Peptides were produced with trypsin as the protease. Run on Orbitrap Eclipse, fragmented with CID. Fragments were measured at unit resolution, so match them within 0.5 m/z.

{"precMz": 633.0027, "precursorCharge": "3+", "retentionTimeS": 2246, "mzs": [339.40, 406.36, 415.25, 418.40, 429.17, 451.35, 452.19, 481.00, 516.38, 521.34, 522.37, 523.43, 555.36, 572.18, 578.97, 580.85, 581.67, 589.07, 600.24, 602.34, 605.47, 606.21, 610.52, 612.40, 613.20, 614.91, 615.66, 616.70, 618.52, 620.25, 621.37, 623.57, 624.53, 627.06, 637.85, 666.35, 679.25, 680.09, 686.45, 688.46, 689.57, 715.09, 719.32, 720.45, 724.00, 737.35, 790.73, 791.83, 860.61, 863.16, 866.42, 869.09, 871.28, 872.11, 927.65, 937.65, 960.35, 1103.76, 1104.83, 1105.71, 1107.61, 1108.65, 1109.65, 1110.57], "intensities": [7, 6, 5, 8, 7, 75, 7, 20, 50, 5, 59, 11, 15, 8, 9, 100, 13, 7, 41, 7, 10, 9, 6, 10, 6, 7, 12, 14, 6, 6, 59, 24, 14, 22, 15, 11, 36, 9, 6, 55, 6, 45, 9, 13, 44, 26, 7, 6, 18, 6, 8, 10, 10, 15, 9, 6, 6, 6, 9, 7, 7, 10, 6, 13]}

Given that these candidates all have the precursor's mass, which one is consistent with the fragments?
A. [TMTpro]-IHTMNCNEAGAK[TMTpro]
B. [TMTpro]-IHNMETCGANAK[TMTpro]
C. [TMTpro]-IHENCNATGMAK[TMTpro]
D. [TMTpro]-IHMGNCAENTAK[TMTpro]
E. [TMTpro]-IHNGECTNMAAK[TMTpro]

The answer is D, [TMTpro]-IHMGNCAENTAK[TMTpro]. Ion types: b and y; matched: 10 for A, 7 for B, 7 for C, 18 for D and 8 for E.

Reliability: 0.99
Peak identities: b8(2+) at 580.85 | y1 at 451.35 | y2 at 522.37 | b10(2+) at 688.46 | b7(2+) at 516.38 | b11-H2O(2+) at 715.09 | b11(2+) at 724.00 | b10-H2O(2+) at 679.25 | y4 at 737.35 | prec-H2O(3+) at 627.06 | b6(2+) at 481.00 | b9(2+) at 637.85 | b2 at 555.36 | y4-NH3 at 720.45 | y2 M+1 at 523.43 | y3-H2O at 605.47 | y9(2+) at 606.21 | y5 at 866.42 | b1 at 418.40 | y1 M+1 at 452.19 | y6 at 937.65 | b6 at 960.35 | b3 at 686.45